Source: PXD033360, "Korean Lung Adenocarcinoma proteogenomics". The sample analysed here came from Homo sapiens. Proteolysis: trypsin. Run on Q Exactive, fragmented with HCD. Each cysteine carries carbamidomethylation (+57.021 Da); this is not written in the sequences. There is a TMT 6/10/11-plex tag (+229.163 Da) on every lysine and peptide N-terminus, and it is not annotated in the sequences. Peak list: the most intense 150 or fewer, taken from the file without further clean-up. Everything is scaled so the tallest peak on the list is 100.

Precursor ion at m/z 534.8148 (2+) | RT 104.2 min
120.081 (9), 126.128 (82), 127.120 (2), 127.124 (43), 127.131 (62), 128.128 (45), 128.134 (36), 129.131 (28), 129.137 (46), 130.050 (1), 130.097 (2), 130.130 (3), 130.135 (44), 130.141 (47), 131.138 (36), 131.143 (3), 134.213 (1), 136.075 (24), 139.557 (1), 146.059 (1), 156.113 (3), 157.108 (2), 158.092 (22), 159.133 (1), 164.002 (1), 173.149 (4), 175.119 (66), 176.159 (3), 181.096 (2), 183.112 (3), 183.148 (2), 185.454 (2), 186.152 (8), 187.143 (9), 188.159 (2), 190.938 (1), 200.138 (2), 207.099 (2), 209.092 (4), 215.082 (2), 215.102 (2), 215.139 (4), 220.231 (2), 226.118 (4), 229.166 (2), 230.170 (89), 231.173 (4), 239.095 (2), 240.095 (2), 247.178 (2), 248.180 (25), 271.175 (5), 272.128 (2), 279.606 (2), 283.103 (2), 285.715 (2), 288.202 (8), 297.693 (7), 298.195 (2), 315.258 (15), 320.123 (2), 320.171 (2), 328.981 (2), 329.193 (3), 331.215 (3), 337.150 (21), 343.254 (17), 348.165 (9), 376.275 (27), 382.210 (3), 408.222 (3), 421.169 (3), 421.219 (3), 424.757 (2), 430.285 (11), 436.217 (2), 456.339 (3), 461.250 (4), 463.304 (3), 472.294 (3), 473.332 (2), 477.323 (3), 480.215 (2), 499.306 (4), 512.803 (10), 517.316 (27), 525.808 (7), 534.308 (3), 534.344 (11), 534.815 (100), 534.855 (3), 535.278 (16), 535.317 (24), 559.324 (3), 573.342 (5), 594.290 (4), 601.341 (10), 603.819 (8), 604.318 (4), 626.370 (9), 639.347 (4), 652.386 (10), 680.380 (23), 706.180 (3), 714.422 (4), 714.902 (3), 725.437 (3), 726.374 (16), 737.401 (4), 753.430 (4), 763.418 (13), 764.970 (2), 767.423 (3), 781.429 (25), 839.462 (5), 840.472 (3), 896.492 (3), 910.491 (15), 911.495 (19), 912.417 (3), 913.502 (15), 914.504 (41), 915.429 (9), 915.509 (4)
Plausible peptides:
  LSSYTLR - 98%
Calculated mass: 1067.6178 Da; Matched intensity: 68%; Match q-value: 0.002; Source protein: SLAM family member 6 (SLAMF6, Q96DU3); Protein's organism: Homo sapiens
Labelled peaks:
reporter ion	126.128
reporter ion	127.120
reporter ion	127.124
reporter ion	127.131
reporter ion	128.128
reporter ion	128.134
reporter ion	129.131
reporter ion	129.137
reporter ion	130.130
reporter ion	130.135
reporter ion	130.141
reporter ion	131.138
reporter ion	131.143
immonium Y	136.075
y_1-18	157.108
y_1-17	158.092
y_1	175.119
whole tag	230.170
whole tag M+1	231.173
y_2-17	271.175
y_2	288.202
a_1	315.258
b_1	343.254
b_2	430.285
b_3-18	499.306
b_3	517.316
parent-18(2+)	525.808
parent(2+)	534.815
parent(2+) M+1	535.317
y_5	639.347
a_4	652.386
b_4	680.380
y_6	726.374
a_5	753.430
b_5-18	763.418
b_5	781.429